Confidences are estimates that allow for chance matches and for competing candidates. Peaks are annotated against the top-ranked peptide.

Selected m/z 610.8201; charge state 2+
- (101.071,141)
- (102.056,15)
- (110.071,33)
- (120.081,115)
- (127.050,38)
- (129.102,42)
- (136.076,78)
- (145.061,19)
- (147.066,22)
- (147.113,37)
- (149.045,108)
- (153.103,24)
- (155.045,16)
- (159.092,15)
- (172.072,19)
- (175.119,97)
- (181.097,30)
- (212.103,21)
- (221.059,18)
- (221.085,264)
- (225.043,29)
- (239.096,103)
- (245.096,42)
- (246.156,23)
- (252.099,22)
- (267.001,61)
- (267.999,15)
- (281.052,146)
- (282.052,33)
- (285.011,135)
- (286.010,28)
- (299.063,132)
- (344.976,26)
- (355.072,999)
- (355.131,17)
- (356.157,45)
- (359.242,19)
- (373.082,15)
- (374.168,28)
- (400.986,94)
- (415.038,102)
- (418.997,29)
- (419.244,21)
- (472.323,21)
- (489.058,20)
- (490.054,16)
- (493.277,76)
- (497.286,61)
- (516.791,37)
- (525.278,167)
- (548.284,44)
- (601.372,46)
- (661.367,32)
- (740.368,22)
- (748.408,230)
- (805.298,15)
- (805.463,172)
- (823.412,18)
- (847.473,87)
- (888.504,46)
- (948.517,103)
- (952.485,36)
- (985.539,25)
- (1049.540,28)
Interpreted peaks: {"y1 +R": 175.12, "y3 +IM": 419.24, "y4 +E": 548.28, "y5 +L": 661.37, "y6 +S": 748.41, "y7 +V": 847.47, "y8 +T": 948.52, "b2 +GS": 145.06, "b4 +QT": 374.17, "b2-H2O": 127.05, "b4-H2O": 356.16, "Q immonium": 101.07, "E immonium": 102.06}
Best candidate: GSQTVSLEIMR (99%)
Elemental formula: C50H89N15O18S | Error: +2.1 ppm | Share of listed intensity explained: 19% | Order not shown by the fragments: G1-S2, I9-M10
Apparently also in the isolation window: GNPM(ox)GFEIIAR (2+, m/z 610.81): b2 172.07, y2 246.16, y3 359.24, y4 472.32, y5 601.37, y7 805.46, y9 1049.54

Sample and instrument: The material is from Saccharomyces cerevisiae. The sample: material: mitochondria; genotype: wild type; method: Orbitrap Exploris 480, DDA positive mode. Proteolysis was carried out with trypsin. Note that fragmentation was by HCD.